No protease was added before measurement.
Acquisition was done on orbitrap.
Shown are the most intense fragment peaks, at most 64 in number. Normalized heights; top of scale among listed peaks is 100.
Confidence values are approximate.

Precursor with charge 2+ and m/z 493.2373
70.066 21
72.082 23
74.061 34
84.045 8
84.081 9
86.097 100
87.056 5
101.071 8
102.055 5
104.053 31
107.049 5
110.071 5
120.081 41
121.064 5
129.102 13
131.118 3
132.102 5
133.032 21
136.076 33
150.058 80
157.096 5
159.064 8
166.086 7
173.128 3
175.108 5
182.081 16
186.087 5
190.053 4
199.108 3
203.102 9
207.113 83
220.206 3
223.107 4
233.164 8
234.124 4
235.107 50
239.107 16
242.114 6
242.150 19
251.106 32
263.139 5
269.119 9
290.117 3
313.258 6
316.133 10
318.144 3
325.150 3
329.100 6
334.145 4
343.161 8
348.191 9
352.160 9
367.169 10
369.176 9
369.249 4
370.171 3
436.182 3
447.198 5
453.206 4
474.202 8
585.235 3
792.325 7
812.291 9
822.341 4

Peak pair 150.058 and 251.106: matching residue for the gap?
The residue matching the gap of 101.048 is threonine (T), residue mass 101.048.

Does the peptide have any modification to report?
Nope.

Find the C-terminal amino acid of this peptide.
M = methionine.

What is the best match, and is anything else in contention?
  SFIQGTTTM | 99%

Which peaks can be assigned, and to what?
imm T at 74.06 | imm Q-NH3 at 84.05 | imm L/I at 86.10 | imm Q at 101.07 | imm M at 104.05 | imm F at 120.08 | y1 at 150.06 | int(TT-CO) at 175.11 | int(QG) at 186.09 | int(TT) at 203.10 | a2 at 207.11 | b2 at 235.11 | int(IQ) at 242.15 | y2 at 251.11 | y3-H2O at 334.15 | b3 at 348.19

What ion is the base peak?
The identity of the m/z 86.097 peak is imm L/I: the immonium ion of leucine or isoleucine.